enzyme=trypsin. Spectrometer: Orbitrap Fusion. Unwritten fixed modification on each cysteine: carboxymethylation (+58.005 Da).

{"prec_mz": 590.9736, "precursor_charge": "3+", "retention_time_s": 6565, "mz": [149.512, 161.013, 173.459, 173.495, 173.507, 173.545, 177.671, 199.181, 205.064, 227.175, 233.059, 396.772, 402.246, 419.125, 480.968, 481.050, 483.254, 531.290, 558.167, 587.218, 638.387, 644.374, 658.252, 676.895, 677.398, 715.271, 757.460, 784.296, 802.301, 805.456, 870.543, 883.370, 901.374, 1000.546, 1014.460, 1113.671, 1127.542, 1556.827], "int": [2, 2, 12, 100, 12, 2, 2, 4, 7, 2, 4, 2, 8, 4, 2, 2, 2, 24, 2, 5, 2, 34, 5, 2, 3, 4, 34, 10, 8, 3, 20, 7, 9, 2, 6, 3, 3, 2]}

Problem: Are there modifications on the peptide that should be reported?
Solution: The answer is no.

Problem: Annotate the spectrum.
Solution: 402.246 is y3 +NLR | 531.290 is y4 +E | 644.374 is y5 +L | 757.460 is y6 +L | 870.543 is y7 +I | 1113.671 is y10 +GSV | 676.895 is y13++ +PAA | 233.059 is b2 +AC | 419.125 is b4 +AD | 587.218 is b6 +PA | 658.252 is b7 +A | 715.271 is b8 +G | 802.301 is b9 +S | 901.374 is b10 +V | 1014.460 is b11 +I | 1127.542 is b12 +L | 784.296 is b9-H2O | 883.370 is b10-H2O | 205.064 is a2 | 199.181 is int(IL-CO) | 227.175 is int(IL) | 483.254 is int(PAAGSV) | 677.398 is y13++ M+1

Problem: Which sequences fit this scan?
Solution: ACADPAAGSVILLENLR
Est. probability: 99%

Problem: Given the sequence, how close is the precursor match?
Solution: The calculated value is m/z 590.9733, and the resulting error is +0.4 ppm.

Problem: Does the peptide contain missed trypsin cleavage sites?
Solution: None were missed.

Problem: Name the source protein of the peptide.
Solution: Phosphoglycerate kinase 1 (PGK1, Q7SIB7), residues 107 to 123; the same sequence is also encoded elsewhere (other genes: 4).